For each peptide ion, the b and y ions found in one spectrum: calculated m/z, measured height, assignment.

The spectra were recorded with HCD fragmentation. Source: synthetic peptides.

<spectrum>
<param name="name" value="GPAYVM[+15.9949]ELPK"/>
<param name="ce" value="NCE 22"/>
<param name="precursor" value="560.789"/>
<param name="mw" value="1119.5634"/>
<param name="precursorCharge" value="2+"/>
<mass>147.113 155.081 226.119 244.166 357.250 389.182 448.233 483.752 486.292 488.250 532.278 633.328 635.286 732.396 764.328 877.412 895.459 966.496 974.465</mass>
<height>20 460 599 759 100 340 50 130 80 210 420 480 50 999 60 629 929 689 30</height>
<ion>"y1" "b2" "b3" "y2" "y3" "b4" "y7(2+)" "y8(2+)" "y4" "b5" "y9(2+)" "y5" "b6" "y6" "b7" "b8" "y7" "y8" "b9"</ion>
</spectrum>

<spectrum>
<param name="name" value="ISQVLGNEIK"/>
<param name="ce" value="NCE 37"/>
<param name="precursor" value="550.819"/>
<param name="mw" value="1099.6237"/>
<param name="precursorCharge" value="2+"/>
<mass>147.113 201.123 260.197 329.182 337.198 389.239 428.250 494.277 503.282 560.304 598.356 673.388 772.456 900.515 987.547</mass>
<height>240 210 400 210 50 110 130 40 160 999 30 959 529 80 300</height>
<ion>"y1" "b2" "y2" "b3" "y6(2+)" "y3" "b4" "y9(2+)" "y4" "y5" "b6" "y6" "y7" "y8" "y9"</ion>
</spectrum>

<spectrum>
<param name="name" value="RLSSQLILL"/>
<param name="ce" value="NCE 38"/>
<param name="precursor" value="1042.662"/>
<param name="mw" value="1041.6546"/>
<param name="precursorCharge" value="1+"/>
<mass>245.186 270.192 357.224 444.257 572.315 685.399 798.483 911.567</mass>
<height>200 233 266 999 500 666 699 400</height>
<ion>"y2" "b2" "b3" "b4" "b5" "b6" "b7" "b8"</ion>
</spectrum>

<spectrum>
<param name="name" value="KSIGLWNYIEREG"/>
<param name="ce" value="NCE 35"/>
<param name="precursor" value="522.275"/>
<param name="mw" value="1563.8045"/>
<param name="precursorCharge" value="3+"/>
<mass>216.134 302.158 329.218 361.183 383.690 386.240 400.227 481.758 490.226 499.324 603.310 685.403 766.373 799.446 880.416 962.509</mass>
<height>30 30 80 180 20 70 20 20 999 360 609 90 220 130 90 40</height>
<ion>"b2" "y5(2+)" "b3" "y3" "y6(2+)" "b4" "b7(2+)" "b8(2+)" "y4" "b5" "y5" "b6" "y6" "b7" "y7" "b8"</ion>
</spectrum>

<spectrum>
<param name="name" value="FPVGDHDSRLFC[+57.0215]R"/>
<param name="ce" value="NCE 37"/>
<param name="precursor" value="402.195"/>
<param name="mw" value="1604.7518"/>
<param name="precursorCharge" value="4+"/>
<mass>175.119 245.128 335.150 364.179 402.521 419.721 421.528 477.235 482.218 545.764 595.302 603.278 631.788 681.323</mass>
<height>999 80 110 100 40 989 60 200 140 500 190 50 430 170</height>
<ion>"y1" "b2" "y2" "y8(3+)" "y9(3+)" "y6(2+)" "y10(3+)" "y7(2+)" "y3" "y8(2+)" "y4" "y9(2+)" "y10(2+)" "y11(2+)"</ion>
</spectrum>

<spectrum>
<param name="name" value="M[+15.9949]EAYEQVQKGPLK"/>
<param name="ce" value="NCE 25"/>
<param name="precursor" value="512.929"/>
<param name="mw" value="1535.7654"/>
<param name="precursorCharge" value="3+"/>
<mass>147.113 271.687 277.085 335.716 348.122 357.250 385.250 414.271 449.279 511.186 513.801 542.366 590.769 595.332 630.851 639.295 640.228 670.425 695.372 768.287 769.493 867.355 897.552 1026.594</mass>
<height>100 30 190 20 110 20 60 100 180 30 220 60 20 480 999 10 30 110 260 50 50 20 20 10</height>
<ion>"y1" "y5(2+)" "b2" "y6(2+)" "b3" "y3" "y7(2+)" "y4" "y8(2+)" "b4" "y9(2+)" "y5" "b10(2+)" "y10(2+)" "y11(2+)" "b11(2+)" "b5" "y6" "y12(2+)" "b6" "y7" "b7" "y8" "y9"</ion>
</spectrum>

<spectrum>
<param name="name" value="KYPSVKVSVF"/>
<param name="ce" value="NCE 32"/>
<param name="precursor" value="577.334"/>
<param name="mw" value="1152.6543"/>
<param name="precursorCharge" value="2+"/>
<mass>166.086 265.155 292.166 389.218 431.755 445.261 575.319 579.350 678.419 703.414 765.451 802.482 862.503 889.514 1025.567</mass>
<height>209 70 441 23 325 23 116 186 70 46 116 46 999 46 139</height>
<ion>"y1" "y2" "b2" "b3" "y8(2+)" "b8(2+)" "b5" "y5" "y6" "b6" "y7" "b7" "y8" "b8" "y9"</ion>
</spectrum>

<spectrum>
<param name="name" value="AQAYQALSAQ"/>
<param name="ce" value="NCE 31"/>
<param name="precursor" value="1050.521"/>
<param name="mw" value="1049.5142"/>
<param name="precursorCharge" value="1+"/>
<mass>147.076 200.103 218.114 271.140 305.146 418.230 434.203 489.267 562.262 617.325 633.299 746.383 833.415</mass>
<height>140 849 129 999 150 86 913 97 226 64 494 236 97</height>
<ion>"y1" "b2" "y2" "b3" "y3" "y4" "b4" "y5" "b5" "y6" "b6" "b7" "b8"</ion>
</spectrum>

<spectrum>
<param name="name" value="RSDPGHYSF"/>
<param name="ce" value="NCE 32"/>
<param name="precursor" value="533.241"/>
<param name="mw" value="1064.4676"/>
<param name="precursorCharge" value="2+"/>
<mass>166.086 253.118 325.654 359.167 407.186 416.182 450.702 513.242 650.300 707.315 813.364</mass>
<height>350 230 889 999 200 40 290 500 649 90 50</height>
<ion>"y1" "y2" "b6(2+)" "b3" "b7(2+)" "y3" "b8(2+)" "b5" "b6" "y6" "b7"</ion>
</spectrum>

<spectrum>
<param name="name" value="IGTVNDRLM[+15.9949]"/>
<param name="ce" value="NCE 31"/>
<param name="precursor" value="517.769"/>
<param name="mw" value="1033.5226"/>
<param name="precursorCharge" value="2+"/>
<mass>166.053 171.113 272.160 279.137 332.658 371.229 382.192 432.716 435.238 461.227 485.272 550.265 664.308 756.400 763.377 864.424 869.484 921.446</mass>
<height>140 250 220 50 10 90 80 50 90 30 10 180 999 40 350 190 30 609</height>
<ion>"y1" "b2" "b3" "y2" "y5(2+)" "b4" "y6(2+)" "y7(2+)" "y3" "y8(2+)" "b5" "y4" "y5" "b7" "y6" "y7" "b8" "y8"</ion>
</spectrum>

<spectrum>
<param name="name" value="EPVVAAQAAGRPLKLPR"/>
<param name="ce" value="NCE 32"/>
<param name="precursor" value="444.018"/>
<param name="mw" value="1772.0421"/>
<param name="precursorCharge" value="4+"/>
<mass>175.119 227.103 272.172 336.554 385.256 402.919 425.239 426.598 450.277 468.809 496.277 504.327 513.351 539.846 567.314 603.875 639.394 674.912 695.372 723.488 724.446</mass>
<height>90 30 60 30 20 10 10 30 40 160 50 470 30 999 40 320 250 360 20 70 60</height>
<ion>"y1" "b2" "y2" "y9(3+)" "y3" "y11(3+)" "b4" "y12(3+)" "y13(3+)" "y8(2+)" "b5" "y9(2+)" "y4" "y10(2+)" "b6" "y11(2+)" "y12(2+)" "y13(2+)" "b7" "y6" "y14(2+)"</ion>
</spectrum>

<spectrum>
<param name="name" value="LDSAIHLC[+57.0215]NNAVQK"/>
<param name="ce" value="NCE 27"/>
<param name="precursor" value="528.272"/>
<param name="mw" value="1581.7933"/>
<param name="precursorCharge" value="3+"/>
<mass>147.113 229.118 275.171 316.150 374.240 445.277 542.272 559.320 598.814 634.332 637.330 673.363 677.848 735.362 833.393 946.477 1083.536 1209.568</mass>
<height>30 180 60 10 20 10 200 10 100 80 30 20 989 999 90 100 70 10</height>
<ion>"y1" "b2" "y2" "b3" "y3" "y4" "y9(2+)" "y5" "y10(2+)" "y11(2+)" "b6" "y6" "y12(2+)" "y13(2+)" "y7" "y8" "y9" "b11"</ion>
</spectrum>